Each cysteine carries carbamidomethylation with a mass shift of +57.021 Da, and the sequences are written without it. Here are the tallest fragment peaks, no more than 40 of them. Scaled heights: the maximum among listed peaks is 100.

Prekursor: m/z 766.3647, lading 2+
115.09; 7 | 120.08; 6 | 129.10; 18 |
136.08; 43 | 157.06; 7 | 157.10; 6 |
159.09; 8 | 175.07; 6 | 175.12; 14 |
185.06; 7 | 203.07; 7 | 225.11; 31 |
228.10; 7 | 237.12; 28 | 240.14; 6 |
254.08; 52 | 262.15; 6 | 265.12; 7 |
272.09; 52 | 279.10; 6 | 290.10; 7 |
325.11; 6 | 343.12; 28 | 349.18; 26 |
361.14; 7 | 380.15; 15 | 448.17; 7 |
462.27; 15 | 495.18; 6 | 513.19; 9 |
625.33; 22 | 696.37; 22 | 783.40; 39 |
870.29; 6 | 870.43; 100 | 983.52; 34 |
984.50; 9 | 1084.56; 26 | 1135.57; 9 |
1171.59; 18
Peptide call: DSSASTISSAYLSSR
Confidence: firm
Not ruled out: -
Modifications: none
Formula: C62H102N18O27
Calculated monoisotopic mass: 1530.7162 Da
Precursor mass error: -0.9 ppm
Matched intensity: 66%
Backbone bonds with an ion: 13 of 14
Species: Homo sapiens
Neutral mass: 1530.715 Da
Ions assigned: 175.12 -> y1 +R, 262.15 -> y2 +S, 349.18 -> y3 +S, 462.27 -> y4 +L, 625.33 -> y5 +Y, 696.37 -> y6 +A, 783.40 -> y7 +S, 870.43 -> y8 +S, 983.52 -> y9 +I, 1084.56 -> y10 +T, 1171.59 -> y11 +S, 203.07 -> b2 +DS, 290.10 -> b3 +S, 361.14 -> b4 +A, 448.17 -> b5 +S, 185.06 -> b2-H2O, 272.09 -> b3-H2O, 343.12 -> b4-H2O, 175.07 -> a2, 136.08 -> imm. Y

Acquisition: The sample was obtained from Homo sapiens. The sample: strain: COLO320. Proteolysis was carried out with trypsin. Fragmentation used: HCD.